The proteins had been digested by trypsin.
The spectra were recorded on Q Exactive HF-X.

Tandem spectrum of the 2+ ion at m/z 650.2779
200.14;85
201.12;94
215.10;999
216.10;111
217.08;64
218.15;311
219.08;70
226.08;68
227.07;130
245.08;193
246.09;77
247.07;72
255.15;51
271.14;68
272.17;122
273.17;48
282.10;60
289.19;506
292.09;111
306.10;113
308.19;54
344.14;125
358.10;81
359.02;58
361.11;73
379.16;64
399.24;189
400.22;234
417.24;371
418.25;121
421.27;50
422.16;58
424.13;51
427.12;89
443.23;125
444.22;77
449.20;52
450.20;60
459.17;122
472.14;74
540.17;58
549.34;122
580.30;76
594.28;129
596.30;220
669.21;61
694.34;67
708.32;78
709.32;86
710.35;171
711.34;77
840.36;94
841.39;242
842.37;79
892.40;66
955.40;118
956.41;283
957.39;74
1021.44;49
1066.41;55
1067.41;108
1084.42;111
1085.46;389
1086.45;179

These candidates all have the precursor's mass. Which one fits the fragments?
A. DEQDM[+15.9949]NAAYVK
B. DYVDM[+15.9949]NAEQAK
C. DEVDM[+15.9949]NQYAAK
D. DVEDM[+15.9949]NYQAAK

D
The number of matched b and y ions is 1 for A, 1 for B, 9 for C and 11 for D.

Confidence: confident
Ion assignments:
215.10  b2
289.19  y3
1085.46  y9
417.24  y4
218.15  y2
956.41  y8
841.39  y7
400.22  y4-NH3
344.14  b3
459.17  b4
201.12  y2-NH3
200.14  y2-H2O
580.30  y5
271.14  internal QAA
694.34  y6
540.17  internal DM[+15.9949]NY